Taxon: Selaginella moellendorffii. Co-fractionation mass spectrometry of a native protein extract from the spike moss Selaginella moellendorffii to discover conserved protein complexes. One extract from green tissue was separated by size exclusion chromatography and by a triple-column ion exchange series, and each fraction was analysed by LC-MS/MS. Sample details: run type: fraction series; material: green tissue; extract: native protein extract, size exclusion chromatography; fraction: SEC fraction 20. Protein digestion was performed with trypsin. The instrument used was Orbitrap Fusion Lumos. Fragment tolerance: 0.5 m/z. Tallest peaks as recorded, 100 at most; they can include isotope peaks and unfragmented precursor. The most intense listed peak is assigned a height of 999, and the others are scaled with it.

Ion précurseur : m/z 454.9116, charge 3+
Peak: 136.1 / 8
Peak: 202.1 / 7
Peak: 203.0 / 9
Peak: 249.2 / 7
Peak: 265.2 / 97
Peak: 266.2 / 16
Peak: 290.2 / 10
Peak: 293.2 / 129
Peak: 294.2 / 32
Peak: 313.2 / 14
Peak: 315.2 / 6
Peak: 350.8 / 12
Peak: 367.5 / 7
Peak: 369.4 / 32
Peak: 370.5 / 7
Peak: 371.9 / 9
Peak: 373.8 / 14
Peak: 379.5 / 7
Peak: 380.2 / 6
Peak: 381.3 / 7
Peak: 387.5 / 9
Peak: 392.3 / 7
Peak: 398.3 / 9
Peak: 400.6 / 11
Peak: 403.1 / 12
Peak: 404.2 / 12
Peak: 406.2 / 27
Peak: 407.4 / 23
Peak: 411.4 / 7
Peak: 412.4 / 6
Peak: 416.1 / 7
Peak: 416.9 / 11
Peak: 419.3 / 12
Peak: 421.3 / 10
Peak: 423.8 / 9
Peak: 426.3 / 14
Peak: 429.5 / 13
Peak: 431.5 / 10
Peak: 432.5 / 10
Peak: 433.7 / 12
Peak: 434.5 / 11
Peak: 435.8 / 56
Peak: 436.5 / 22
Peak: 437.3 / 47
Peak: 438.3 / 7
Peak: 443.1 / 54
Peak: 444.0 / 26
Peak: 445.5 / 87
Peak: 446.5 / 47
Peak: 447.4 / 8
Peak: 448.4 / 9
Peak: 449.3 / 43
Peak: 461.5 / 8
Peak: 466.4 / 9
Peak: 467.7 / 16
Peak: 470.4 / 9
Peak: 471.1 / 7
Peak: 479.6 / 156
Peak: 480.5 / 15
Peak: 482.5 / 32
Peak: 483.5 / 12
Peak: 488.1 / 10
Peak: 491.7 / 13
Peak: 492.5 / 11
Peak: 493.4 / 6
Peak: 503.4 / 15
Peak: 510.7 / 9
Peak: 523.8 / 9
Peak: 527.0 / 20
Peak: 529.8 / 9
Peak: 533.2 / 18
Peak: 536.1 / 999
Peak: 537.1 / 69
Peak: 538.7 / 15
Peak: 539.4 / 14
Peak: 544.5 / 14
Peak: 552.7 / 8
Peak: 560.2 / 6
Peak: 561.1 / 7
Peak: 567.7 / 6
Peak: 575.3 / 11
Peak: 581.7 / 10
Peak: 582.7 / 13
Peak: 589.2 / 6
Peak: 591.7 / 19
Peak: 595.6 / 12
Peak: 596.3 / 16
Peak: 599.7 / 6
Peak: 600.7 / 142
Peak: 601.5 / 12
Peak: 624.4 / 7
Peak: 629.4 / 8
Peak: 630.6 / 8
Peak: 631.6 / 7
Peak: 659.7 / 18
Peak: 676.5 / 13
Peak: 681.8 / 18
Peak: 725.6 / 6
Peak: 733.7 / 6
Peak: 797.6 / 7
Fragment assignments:
435.8	y8++
479.6	y9++ +S
536.1	y10++ +L
600.7	y11++ +E
293.2	b2 +YE
406.2	b3 +L
436.5	b8++
527.0	y10-H2O++
265.2	a2
Candidate sequences:
1. YELSGALHGLFR - 90%
Molecular formula: C63H95N17O17; Mass error: +2.8 ppm; Intensity explained: 56%; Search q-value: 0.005; Source protein: threonine--tRNA ligase (SELMODRAFT_267898, D8RXJ9); Organism: Selaginella moellendorffii; Observed mass: 1361.713 Da